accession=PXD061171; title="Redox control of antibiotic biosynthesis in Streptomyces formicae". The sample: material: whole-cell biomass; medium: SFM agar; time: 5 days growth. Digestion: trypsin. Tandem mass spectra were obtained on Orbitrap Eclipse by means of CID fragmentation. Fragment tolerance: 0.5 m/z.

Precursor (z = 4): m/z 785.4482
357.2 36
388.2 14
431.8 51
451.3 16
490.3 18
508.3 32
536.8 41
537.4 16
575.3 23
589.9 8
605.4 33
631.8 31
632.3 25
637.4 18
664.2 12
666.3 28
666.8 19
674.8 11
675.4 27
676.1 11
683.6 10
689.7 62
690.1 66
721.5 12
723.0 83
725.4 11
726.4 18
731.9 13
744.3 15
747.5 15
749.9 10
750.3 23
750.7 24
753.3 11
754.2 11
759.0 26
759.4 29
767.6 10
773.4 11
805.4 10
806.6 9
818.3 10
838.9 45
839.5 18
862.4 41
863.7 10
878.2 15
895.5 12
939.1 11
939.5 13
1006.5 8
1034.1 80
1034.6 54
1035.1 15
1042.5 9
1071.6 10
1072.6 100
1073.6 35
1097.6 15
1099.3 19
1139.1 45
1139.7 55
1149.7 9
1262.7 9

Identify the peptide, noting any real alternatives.
(tmtpro)-LETVESGEISIDGK(tmtpro)PLPQEGK(tmtpro) - 99%

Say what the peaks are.
y(1)+ 451.3, y(2)+ 508.3, y(3)+ 637.4, y(5)+ 862.4, y(5)++ 431.8, y(7)+ 1072.6, y(7)++ 536.8, y(10)++ 838.9, y(11)++ 895.5, y(12)++ 939.5, y(13)+++ 664.2, y(15)+++ 726.4, b(4)+ 747.5, b(8)+ 1149.7, b(9)+ 1262.7, b(10)++ 675.4, b(11)++ 731.9, b(13)++ 818.3, b(14)++ 1034.1, b(16)++ 1139.1, y(2)-H2O+ 490.3, b(11)-H2O++ 723.0, y(7)+ iso1 1073.6

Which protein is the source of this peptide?
ABC-type polar-amino-acid transporter (KY5_5910c, A0A291QH98), residues 67 to 87.

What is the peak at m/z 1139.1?
Ion b(16)++ is the peak at m/z 1139.1: the first 16 residues (LETVESGEISIDGKPL), charge 2+.